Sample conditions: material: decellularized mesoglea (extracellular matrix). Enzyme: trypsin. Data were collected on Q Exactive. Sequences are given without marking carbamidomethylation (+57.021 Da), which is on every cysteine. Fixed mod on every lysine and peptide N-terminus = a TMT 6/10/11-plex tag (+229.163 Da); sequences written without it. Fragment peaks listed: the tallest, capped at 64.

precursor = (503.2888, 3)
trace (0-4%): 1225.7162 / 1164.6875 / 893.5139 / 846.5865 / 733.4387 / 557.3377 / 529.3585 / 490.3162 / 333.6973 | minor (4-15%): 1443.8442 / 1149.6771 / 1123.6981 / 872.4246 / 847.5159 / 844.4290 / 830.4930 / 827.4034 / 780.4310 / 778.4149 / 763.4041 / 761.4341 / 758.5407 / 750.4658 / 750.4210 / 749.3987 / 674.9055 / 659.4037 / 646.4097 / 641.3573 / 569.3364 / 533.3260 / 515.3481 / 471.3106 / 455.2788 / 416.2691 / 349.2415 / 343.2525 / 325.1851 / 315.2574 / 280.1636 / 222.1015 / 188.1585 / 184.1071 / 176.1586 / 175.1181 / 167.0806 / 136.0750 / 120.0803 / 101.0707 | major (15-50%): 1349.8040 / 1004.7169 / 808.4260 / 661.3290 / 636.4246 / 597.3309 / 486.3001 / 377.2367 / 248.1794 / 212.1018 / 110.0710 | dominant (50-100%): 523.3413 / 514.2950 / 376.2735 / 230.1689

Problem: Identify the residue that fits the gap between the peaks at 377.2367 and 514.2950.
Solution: Between the peaks lies a gap of 137.0583, matching histidine (H), for which the residue mass is 137.0589.

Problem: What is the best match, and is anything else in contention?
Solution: FHM[Oxidation]PNIFK
Certainty: 99%
Runners-up: none found

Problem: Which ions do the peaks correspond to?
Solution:
110.07	imm(H)
120.08	imm(F)
184.11	int PN-CO
212.10	int PN
230.17	whole tag
325.19	int PNI
349.24	a1+
376.27	y1+
377.24	b1+
486.30	a2+
514.30	b2+
523.34	y2+
597.33	b3-CH4SO+
636.42	y3+
661.33	b3+
733.44	y4-NH3+
750.47	y4+
808.43	b5-CH4SO+
830.49	y5-NH3+
844.43	a5+
847.52	y5+
872.42	b5+

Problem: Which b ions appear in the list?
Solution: b1, b2, b3 and b5.

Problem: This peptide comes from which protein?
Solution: Anoctamin (NEMVEDRAFT_v1g79192, A7REV0), residues 90 to 97.

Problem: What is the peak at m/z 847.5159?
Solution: At m/z 847.5159: y5+, corresponding to the last 5 residues (PNIFK), charge 1+.